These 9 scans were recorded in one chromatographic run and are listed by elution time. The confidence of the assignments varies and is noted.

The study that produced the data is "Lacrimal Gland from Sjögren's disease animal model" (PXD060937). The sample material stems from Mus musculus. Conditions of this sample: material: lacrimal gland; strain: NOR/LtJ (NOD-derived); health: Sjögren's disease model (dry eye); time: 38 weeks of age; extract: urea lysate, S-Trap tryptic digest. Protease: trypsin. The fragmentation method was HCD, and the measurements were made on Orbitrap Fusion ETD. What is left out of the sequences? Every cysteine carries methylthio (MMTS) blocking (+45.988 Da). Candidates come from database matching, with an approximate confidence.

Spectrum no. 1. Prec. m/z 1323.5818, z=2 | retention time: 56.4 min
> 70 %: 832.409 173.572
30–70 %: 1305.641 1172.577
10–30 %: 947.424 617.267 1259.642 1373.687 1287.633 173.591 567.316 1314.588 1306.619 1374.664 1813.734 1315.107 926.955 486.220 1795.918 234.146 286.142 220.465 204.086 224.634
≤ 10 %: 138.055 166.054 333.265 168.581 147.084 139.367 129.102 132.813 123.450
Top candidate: GEVAEMFSYEESNPKDPAAETESK at M+1
Chance of being right: 90%
PTMs: none; Calculated mass: 2644.1487 Da
Peak assignments: 129.10 [y1-H2O]; 234.15 [y2]; 286.14 [b3]; 486.22 [b5]; 617.27 [b6]; 832.41 [y8]; 947.42 [y9]; 1172.58 [y11]; 1314.59 [prec-NH3²⁺]; 1813.73 [b16]

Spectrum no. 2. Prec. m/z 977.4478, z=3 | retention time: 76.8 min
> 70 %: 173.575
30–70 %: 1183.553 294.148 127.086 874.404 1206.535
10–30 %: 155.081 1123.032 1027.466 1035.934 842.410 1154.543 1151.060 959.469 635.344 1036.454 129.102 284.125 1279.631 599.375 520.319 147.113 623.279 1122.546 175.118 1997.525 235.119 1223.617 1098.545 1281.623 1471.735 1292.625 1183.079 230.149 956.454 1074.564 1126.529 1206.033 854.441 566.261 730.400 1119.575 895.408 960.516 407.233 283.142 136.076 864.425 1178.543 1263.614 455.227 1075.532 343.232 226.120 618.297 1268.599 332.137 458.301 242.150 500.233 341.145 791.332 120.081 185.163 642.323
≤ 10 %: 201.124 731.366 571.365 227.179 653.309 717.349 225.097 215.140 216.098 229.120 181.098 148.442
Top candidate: GPEGPQGPP[Oxidation]GHVGPP[Oxidation]GPDECEILDIIM[Oxidation]K
Chance of being right: 60%
Peak assignments: 127.09 [a2]; 129.10 [y1-H2O]; 147.11 [y1]; 155.08 [b2]; 230.15 [y2-CH4SO]; 283.14 [internal-GPQ]; 284.13 [b3]; 294.15 [y2]; 341.15 [b4]; 343.23 [y3-CH4SO]; 407.23 [y3]; 520.32 [y4]; 566.26 [b6]; 623.28 [b7]; 635.34 [y5]; 842.41 [y15-CH4SO²⁺]; 874.40 [y15²⁺]; 1027.47 [b11]; 1122.55 [y21-CH4SO²⁺]; 1126.53 [b12]; 1154.54 [y21²⁺]; 1183.55 [b13]; 1206.03 [b24²⁺]; 1206.54 [b24²⁺ 13C]; 1268.60 [y10]

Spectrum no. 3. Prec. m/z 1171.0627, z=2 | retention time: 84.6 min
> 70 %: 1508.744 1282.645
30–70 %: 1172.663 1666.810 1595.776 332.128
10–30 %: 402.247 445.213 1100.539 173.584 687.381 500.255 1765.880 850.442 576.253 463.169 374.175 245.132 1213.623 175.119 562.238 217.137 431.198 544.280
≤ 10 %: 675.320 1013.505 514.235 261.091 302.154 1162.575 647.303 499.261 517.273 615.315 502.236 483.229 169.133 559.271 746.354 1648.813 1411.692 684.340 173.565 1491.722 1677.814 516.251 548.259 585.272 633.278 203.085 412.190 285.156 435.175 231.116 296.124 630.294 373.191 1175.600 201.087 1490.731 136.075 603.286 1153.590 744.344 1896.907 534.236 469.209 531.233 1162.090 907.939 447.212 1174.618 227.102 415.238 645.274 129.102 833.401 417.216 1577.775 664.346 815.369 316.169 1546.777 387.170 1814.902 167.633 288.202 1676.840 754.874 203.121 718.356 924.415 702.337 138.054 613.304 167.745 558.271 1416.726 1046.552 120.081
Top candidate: NAVLEHMEELQ[Deamidated]EQVATLTER
Chance of being right: 30%
Close rivals: MLGEARYGGFEPSTQEADARR (prob. 5%)
Peak assignments (best match): 175.12 [y1]; 285.16 [b3]; 664.35 [b6]; 907.94 [y15²⁺]; 1046.55 [y9]; 1162.58 [prec-NH3²⁺]; 1175.60 [y10]; 1546.78 [y13]; 1677.81 [y14]

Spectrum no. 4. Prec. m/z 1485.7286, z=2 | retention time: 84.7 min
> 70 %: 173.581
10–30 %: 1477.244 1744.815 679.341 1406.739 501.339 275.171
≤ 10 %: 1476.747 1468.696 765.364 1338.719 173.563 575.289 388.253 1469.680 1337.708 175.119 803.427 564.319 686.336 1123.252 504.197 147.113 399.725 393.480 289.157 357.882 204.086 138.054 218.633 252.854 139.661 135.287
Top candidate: IGTYTGPLQHGIVYSGGSSDTICDLLGAK at M+1
Chance of being right: 90%
PTMs: only the fixed ones; Calculated mass: 2968.4310 Da
Peak assignments: 147.11 [y1]; 275.17 [y3]; 388.25 [y4]; 501.34 [y5]; 575.29 [b6-H2O]; 765.36 [y7]; 803.43 [b8]; 1337.71 [b13]; 1338.72 [b13 13C]; 1469.68 [y15]

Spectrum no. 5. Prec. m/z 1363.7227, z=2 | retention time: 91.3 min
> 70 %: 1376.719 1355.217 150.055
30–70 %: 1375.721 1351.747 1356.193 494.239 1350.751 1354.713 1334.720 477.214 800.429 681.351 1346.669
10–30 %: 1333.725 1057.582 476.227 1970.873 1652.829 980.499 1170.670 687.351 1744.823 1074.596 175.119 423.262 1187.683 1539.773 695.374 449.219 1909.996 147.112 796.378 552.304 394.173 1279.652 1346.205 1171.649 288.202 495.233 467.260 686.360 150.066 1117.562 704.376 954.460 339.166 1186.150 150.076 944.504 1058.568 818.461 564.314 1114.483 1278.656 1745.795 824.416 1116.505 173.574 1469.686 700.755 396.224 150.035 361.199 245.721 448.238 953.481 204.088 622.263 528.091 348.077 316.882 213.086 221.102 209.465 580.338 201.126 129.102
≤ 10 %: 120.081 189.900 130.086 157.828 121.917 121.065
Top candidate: QVEHPLLSGLLYPGLQ[Deamidated]ALDEEYLK
Chance of being right: 95%
PTMs: deamidation on Q16; Calculated mass: 2725.4214 Da
Peak assignments: 129.10 [y1-H2O]; 130.09 [y1-NH3]; 147.11 [y1]; 201.13 [internal-LS]; 339.17 [b3-H2O]; 423.26 [y3]; 476.23 [b4-H2O]; 477.21 [b4-NH3]; 494.24 [b4]; 552.30 [y4]; 681.35 [y5]; 686.36 [b6-H2O]; 687.35 [b6-NH3]; 704.38 [b6]; 796.38 [y6]; 800.43 [b7-NH3]; 980.50 [y8]; 1057.58 [b10-NH3]; 1074.60 [b10]; 1170.67 [b11-NH3]; 1187.68 [b11]; 1279.65 [y11]; 1333.73 [b12-NH3]; 1334.72 [b12-NH3 13C]; 1350.75 [b12]; 1351.75 [b12 13C]; 1354.71 [prec-H2O²⁺]; 1355.22 [prec-NH3²⁺]; 1376.72 [y12]; 1539.77 [y13]; 1652.83 [y14]; 1910.00 [y17]

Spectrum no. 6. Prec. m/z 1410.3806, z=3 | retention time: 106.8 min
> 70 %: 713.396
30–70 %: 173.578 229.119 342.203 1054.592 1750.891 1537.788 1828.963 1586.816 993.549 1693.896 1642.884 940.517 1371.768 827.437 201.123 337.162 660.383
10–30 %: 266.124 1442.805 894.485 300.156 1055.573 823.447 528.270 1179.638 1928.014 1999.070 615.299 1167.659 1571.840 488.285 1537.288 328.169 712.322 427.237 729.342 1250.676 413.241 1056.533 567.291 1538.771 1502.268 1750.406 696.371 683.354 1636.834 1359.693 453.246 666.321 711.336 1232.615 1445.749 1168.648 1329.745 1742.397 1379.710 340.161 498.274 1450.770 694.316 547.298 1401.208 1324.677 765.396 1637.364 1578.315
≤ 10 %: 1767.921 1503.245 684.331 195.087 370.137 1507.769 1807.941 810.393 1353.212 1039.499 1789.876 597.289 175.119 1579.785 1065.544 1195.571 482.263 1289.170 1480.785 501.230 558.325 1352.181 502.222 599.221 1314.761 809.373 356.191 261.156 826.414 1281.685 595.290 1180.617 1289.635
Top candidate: DLIADSNPMVVANAVAALSEISESHPNSNLLDLNPQNINK at M+1
Chance of being right: 80%
Close rivals: DLIADSNPMVVAN[Deamidated]AVAALSEISESHPNSNLLDLNPQNINK (prob. 5%)
Peak assignments (best match): 201.12 [a2]; 229.12 [b2]; 261.16 [y2]; 300.16 [internal-IAD]; 328.17 [internal-PMV]; 340.16 [internal-NPQ]; 342.20 [b3]; 413.24 [b4]; 427.24 [internal-PMVV]; 453.25 [internal-LNPQ]; 488.29 [y4]; 498.27 [internal-PMVVA]; 528.27 [b5]; 567.29 [internal-PQNIN]; 597.29 [b6-H2O]; 615.30 [b6]; 696.37 [y6-NH3]; 711.34 [b7-H2O]; 712.32 [b7-NH3]; 713.40 [y6]; 729.34 [b7]; 809.37 [b8-NH3]; 827.44 [y7]; 940.52 [y8]; 1168.65 [y10]; 1359.69 [y25²⁺]; 1537.29 [y29²⁺]; 1537.79 [y29²⁺ 13C]; 1586.82 [y30²⁺]; 1693.90 [y15]; 1750.41 [y33²⁺]

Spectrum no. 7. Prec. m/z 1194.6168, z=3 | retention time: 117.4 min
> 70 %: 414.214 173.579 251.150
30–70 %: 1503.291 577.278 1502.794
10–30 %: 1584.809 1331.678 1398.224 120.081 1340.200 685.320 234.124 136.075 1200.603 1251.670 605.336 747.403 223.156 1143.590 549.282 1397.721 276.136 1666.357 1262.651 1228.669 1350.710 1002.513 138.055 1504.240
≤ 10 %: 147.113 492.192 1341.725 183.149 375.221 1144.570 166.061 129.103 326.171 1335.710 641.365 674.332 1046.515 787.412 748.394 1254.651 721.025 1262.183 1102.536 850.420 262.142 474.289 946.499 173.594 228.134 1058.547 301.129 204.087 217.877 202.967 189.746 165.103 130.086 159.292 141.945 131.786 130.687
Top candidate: LHYYPLN[Deamidated]GVLTAEYLLEEFRPDLIDMVLDK at M+1
Chance of being right: 90%
PTMs: deamidation on N7; Calculated mass: 3579.8211 Da
Peak assignments: 120.08 [immonium F]; 129.10 [y1-H2O]; 130.09 [y1-NH3]; 136.08 [immonium Y]; 147.11 [y1]; 223.16 [a2]; 251.15 [b2]; 262.14 [y2]; 301.13 [internal-HY]; 326.17 [internal-PLN[Deamidated]]; 375.22 [y3]; 414.21 [b3]; 474.29 [y4]; 549.28 [a4]; 577.28 [b4]; 605.34 [y5]; 674.33 [b5]; 685.32 [internal-PDLIDM]; 787.41 [b6]; 1058.55 [b9]; 1254.65 [b11-H2O]; 1331.68 [y23-NH3²⁺]; 1340.20 [y23²⁺]; 1397.72 [y24²⁺]; 1398.22 [y24²⁺ 13C]; 1502.79 [y26²⁺]; 1503.29 [y26²⁺ 13C]

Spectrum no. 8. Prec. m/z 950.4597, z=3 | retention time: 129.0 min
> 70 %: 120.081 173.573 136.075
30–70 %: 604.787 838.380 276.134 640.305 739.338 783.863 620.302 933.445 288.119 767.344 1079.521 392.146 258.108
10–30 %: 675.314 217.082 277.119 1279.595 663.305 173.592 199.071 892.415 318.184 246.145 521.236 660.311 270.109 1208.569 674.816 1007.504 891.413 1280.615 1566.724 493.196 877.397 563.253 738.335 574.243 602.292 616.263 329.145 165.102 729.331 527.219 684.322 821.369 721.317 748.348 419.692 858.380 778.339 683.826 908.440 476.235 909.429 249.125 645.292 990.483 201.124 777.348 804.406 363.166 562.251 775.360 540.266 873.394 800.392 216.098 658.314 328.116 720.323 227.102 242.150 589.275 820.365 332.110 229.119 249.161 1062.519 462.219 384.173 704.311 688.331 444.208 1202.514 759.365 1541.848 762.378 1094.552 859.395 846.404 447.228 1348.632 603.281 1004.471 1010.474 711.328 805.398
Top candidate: FQSSAVM[Oxidation]ALQEASEAYLVGLFEDTNL
Chance of being right: 99%
PTMs: oxidation on M7; Calculated mass: 2848.3477 Da
Peak assignments: 120.08 [immonium F]; 136.08 [immonium Y]; 229.12 [y2-NH3]; 246.15 [y2]; 270.11 [internal-EAS-H2O]; 276.13 [b2]; 288.12 [internal-EAS]; 318.18 [internal-GLF]; 329.15 [internal-QEA]; 363.17 [b3]; 392.15 [internal-FED]; 444.21 [y4-H2O]; 447.23 [internal-GLFE]; 462.22 [y4]; 493.20 [internal-FEDT]; 521.24 [b5]; 574.24 [y5-NH3]; 602.29 [b6-H2O]; 603.28 [b6-NH3]; 620.30 [b6]; 720.32 [y6-H2O]; 721.32 [y6-NH3]; 738.34 [y6]; 767.34 [b7]; 820.37 [b8-H2O]; 838.38 [b8]; 891.41 [y8-NH3]; 892.42 [y8-NH3 13C]; 908.44 [y8]; 933.45 [b9-H2O]; 990.48 [y9-NH3]; 1007.50 [y9]; 1079.52 [b10]; 1208.57 [b11]; 1279.60 [b12]; 1348.63 [b13-H2O]; 1566.72 [b15]

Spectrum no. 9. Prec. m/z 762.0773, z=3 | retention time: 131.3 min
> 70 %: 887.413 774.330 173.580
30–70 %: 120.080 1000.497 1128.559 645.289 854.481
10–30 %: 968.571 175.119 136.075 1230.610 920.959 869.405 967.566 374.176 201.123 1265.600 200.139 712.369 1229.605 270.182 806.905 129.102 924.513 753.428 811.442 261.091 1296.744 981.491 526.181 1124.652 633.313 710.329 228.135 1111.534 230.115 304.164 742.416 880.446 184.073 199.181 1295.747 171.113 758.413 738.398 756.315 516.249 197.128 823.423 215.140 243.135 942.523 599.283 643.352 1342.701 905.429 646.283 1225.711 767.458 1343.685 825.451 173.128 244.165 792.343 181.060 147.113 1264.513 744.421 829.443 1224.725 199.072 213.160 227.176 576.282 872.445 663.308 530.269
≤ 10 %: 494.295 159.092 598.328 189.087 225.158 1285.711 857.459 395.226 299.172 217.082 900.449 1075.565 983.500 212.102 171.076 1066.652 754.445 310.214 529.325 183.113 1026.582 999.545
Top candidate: no confident match